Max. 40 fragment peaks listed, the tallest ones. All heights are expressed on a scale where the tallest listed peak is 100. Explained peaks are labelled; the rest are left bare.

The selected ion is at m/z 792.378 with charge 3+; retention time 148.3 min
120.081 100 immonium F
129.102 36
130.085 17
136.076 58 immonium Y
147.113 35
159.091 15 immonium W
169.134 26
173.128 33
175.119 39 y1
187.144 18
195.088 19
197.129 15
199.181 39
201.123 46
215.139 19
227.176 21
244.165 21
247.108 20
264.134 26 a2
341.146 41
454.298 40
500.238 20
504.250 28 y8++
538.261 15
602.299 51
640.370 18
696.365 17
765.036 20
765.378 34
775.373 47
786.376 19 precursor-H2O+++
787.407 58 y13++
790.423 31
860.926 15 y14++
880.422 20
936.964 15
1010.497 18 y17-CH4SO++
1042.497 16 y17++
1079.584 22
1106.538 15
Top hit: QYFSEM(ox)PWLAVPYTDEARR (good, 90%)
PTMs: oxidation on M6; Chemical formula: C108H155N27O32S; Explained intensity: 34%; Bond coverage: 5 of 18; Protein: Nucleoredoxin (NXN, Q6DKJ4); Residues: 245-263

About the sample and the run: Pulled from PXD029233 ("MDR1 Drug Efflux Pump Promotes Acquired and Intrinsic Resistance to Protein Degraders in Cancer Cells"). The sample derives from Homo sapiens. Sample details: strain: SUM159; material: cancer cells; resistance: MZ1-resistant; extract: total proteome. Digest: trypsin. Ions fragmented via HCD.